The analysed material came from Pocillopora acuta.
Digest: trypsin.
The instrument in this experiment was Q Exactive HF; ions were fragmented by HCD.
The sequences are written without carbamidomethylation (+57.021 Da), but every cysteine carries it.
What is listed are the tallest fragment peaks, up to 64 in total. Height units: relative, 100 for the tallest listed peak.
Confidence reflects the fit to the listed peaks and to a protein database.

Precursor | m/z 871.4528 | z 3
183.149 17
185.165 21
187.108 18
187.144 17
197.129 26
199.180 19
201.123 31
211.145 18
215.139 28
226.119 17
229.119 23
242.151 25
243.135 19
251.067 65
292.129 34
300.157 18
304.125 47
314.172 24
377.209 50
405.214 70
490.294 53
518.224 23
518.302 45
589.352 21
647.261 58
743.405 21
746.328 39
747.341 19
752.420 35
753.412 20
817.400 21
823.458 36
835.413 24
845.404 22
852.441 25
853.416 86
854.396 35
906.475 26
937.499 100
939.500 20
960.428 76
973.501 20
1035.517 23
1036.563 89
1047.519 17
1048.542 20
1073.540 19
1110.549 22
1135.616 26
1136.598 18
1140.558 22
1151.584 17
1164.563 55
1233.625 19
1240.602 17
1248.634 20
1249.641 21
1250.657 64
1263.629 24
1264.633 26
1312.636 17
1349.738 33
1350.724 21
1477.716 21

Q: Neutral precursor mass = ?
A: 2611.337 Da [(m/z − 1.00728) × 3].

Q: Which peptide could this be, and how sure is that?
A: IGAYLPGAYEEVVDVVNAYVLTEK
Match confidence: secure

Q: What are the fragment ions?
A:
  937.50 y(8)
  1036.56 y(9)
  405.21 b(4)
  1250.66 y(11)
  1164.56 b(11)
  490.29 y(4)
  377.21 y(3)
  518.30 b(5)
  823.46 y(7)
  752.42 y(6)
  292.13 internal GAY
  1349.74 y(12)
  201.12 internal EV-CO
  215.14 internal LT
  197.13 internal LT-H2O
  906.48 b(9)
  1264.63 b(12) 13C
  242.15 b(3)
  1263.63 b(12)
  314.17 internal VVD
  1035.52 b(10)
  518.22 internal PGAYE
  229.12 internal EV
  589.35 y(5)
  1477.72 b(14)
  743.41 b(8)
  1233.63 y(11)-NH3
  211.15 internal LP
  183.15 internal LP-CO
  226.12 internal PGA
  187.14 internal LT-CO

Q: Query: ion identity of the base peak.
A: Assignment for m/z 937.499: y(8), i.e. the last 8 residues (NAYVLTEK), charge 1+.

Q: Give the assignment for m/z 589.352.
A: The peak at m/z 589.352 belongs to y(5), i.e. the last 5 residues (VLTEK), charge 1+.